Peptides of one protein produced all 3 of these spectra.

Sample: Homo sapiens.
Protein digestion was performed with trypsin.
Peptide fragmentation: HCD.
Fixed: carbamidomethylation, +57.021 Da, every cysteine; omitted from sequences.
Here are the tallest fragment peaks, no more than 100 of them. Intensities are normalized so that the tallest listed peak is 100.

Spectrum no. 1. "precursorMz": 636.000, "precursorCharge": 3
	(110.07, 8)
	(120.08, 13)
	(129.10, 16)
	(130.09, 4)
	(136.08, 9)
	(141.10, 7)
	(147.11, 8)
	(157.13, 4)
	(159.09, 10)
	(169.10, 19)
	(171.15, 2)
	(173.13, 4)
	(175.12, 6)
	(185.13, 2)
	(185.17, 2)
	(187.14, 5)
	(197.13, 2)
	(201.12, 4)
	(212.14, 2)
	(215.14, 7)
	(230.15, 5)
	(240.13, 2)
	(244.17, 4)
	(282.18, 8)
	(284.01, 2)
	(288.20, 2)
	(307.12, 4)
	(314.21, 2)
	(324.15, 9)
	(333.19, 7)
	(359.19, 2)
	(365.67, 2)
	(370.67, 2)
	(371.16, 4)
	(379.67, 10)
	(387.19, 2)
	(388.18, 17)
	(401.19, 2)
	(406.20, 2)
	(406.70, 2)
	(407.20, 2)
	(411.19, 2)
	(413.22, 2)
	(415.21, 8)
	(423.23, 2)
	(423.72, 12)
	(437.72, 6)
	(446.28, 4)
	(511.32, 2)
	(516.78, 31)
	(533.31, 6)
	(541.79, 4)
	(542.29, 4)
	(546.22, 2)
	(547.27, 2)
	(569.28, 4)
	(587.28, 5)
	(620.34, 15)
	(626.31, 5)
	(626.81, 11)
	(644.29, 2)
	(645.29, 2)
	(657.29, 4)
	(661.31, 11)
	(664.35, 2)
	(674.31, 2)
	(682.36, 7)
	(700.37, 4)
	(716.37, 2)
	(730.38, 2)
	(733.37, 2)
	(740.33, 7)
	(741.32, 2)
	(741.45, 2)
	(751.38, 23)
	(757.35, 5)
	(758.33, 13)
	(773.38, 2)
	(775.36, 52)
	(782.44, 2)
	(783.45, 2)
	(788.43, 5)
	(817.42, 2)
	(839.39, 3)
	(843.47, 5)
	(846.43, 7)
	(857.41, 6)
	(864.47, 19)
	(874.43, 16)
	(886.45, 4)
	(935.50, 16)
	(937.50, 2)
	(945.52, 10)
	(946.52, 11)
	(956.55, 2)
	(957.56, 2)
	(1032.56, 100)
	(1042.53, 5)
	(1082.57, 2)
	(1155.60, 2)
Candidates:
- TKETSNNVPAIMSSLWK: 99%
Annotation:
y1-H2O: 129.10
y1-NH3: 130.09
int PA-CO: 141.10
y1: 147.11
int AI-CO: 157.13
W immonium: 159.09
int PA: 169.10
int SL-CO: 173.13
int AI: 185.13
int VP: 197.13
int SL: 201.12
b2-H2O: 212.14
b2: 230.15
int PAI: 282.18
y2: 333.19
b3: 359.19
b7-NH3++: 379.67
b7++: 388.18
int PAIM: 413.22
b8++: 437.72
y3: 446.28
y9++: 516.78
y4: 533.31
b5: 547.27
y5: 620.34
b6-NH3: 644.29
b6: 661.31
y6-H2O: 733.37
y6: 751.38
b7-H2O: 757.35
b7-NH3: 758.33
b7: 775.36
b8-NH3: 857.41
y7: 864.47
b8: 874.43
y8: 935.50
y9: 1032.56
b10: 1042.53
b11: 1155.60

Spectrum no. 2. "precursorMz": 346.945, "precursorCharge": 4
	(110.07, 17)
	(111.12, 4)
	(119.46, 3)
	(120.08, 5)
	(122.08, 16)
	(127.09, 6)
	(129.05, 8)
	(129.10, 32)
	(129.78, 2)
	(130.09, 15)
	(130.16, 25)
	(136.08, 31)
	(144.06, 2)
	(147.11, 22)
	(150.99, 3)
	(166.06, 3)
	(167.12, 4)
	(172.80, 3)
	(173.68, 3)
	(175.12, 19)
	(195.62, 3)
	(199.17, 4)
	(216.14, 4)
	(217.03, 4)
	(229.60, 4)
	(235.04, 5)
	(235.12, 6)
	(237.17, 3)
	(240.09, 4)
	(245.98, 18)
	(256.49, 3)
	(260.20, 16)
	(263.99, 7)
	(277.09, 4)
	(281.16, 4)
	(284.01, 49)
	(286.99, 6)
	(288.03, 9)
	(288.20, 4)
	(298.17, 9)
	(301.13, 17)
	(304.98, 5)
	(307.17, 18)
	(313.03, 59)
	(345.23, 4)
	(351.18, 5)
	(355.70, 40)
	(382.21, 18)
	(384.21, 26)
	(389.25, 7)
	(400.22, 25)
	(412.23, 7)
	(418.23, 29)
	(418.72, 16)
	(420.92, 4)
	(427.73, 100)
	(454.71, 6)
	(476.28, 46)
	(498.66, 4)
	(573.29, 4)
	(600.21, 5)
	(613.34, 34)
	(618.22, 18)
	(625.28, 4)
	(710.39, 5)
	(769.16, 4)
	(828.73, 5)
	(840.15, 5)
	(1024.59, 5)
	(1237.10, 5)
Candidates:
- KSTTLSGPHSTIR: 99%
Annotation:
H immonium: 110.07
y1: 175.12
b2: 216.14
int PH: 235.12
y2: 288.20
y5-H2O++: 298.17
y5++: 307.17
y6++: 355.70
y7++: 384.21
y3: 389.25
b4-H2O: 400.22
b4: 418.23
y8-H2O++: 418.72
y8++: 427.73
y4: 476.28
y5: 613.34
y6: 710.39

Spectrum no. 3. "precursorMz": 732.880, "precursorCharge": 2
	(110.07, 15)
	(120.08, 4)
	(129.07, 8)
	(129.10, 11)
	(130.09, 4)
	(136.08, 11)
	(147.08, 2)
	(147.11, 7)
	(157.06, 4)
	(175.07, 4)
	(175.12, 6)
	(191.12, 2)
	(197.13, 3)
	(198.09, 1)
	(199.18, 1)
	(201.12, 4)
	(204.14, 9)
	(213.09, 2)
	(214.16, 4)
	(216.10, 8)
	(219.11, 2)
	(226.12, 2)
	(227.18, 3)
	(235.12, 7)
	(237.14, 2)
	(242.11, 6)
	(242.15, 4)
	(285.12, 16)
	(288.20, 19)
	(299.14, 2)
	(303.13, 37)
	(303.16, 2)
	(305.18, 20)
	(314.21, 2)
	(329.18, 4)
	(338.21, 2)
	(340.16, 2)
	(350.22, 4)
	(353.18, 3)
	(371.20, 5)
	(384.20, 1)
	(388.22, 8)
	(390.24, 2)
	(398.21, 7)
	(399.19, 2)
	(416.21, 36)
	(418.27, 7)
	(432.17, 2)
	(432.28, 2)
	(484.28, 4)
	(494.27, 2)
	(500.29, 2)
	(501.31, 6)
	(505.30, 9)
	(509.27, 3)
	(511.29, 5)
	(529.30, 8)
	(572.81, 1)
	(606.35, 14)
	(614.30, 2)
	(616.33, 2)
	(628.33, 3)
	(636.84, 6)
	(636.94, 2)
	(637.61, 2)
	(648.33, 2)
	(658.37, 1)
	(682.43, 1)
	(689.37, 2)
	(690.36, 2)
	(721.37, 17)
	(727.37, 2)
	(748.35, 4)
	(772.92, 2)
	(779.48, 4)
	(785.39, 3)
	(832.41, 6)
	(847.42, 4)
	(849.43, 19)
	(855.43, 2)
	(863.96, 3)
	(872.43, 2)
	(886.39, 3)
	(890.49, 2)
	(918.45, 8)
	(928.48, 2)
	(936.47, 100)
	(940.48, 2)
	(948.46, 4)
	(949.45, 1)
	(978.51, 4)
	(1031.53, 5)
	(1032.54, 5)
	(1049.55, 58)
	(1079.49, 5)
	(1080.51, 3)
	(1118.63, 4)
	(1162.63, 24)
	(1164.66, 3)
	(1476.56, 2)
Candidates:
- SSQLLSQDTSLTGK: 99%
Annotation:
y1-H2O: 129.10
y1-NH3: 130.09
a2: 147.08
y1: 147.11
b2-H2O: 157.06
b2: 175.07
int SQ-H2O: 198.09
int LL-CO: 199.18
int LS: 201.12
y2: 204.14
int QL-CO: 214.16
int SQ: 216.10
int LL: 227.18
int QL: 242.15
b3-H2O: 285.12
b3: 303.13
y3: 305.18
int LLS: 314.21
int SQL: 329.18
a4: 388.22
b4-H2O: 398.21
b4-NH3: 399.19
b4: 416.21
y4: 418.27
int SQDT: 432.17
a5: 501.31
y5: 505.30
b5-H2O: 511.29
b5: 529.30
y11-H2O++: 572.81
y6: 606.35
b6: 616.33
y12-H2O++: 636.84
y13++: 689.37
y7: 721.37
b7-NH3: 727.37
y8-NH3: 832.41
y8: 849.43
y9-H2O: 918.45
y9: 936.47
y10-H2O: 1031.53
y10-H2O M+1: 1032.54
y10: 1049.55
y11: 1162.63

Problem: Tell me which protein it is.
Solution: Protein NPAT (NPAT, Q14207).

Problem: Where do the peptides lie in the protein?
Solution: TKETSNNVPAIMSSLWK (71-87), KSTTLSGPHSTIR (218-230), SSQLLSQDTSLTGK (530-543).

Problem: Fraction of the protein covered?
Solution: The coverage comes to 44 of 1427 residues, or 3%.